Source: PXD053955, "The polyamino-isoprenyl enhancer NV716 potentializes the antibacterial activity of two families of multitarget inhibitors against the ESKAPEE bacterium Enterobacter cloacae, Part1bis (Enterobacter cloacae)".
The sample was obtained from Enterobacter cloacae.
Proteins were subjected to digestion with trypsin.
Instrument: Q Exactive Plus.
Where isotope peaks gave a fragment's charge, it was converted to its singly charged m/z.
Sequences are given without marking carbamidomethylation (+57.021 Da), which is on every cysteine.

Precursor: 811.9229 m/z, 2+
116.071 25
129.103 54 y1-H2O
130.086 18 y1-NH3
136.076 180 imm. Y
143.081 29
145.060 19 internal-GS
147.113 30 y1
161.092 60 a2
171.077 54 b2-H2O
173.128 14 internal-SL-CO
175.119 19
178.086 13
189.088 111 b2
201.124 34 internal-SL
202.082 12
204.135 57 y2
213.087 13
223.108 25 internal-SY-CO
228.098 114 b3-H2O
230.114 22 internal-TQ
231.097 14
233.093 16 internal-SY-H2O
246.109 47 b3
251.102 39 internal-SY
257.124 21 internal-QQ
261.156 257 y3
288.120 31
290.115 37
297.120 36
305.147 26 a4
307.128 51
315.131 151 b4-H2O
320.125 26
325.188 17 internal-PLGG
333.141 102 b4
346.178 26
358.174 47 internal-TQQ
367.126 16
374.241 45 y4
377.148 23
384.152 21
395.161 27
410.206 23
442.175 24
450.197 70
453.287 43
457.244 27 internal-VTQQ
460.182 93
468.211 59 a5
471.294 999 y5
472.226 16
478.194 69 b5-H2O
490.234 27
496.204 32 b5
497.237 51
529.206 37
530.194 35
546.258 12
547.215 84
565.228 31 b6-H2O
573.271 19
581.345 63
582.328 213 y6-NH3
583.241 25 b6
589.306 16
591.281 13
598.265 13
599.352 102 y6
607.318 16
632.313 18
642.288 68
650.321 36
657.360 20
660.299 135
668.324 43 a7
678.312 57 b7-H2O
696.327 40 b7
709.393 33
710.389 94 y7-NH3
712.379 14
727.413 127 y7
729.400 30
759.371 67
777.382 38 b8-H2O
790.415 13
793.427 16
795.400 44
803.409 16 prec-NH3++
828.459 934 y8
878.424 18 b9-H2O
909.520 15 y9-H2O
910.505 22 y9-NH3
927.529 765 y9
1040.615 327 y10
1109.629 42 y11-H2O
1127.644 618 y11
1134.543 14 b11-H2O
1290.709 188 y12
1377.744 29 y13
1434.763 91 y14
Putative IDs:
1. STGSYSLVTQQPLGGK: confident
PTMs: none; Molecular formula: C70H115N19O25; Calculated monoisotopic mass: 1621.8312 Da; Precursor mass error: +0.1 ppm; Matched intensity: 81%; Precursor neutral mass: 1621.831 Da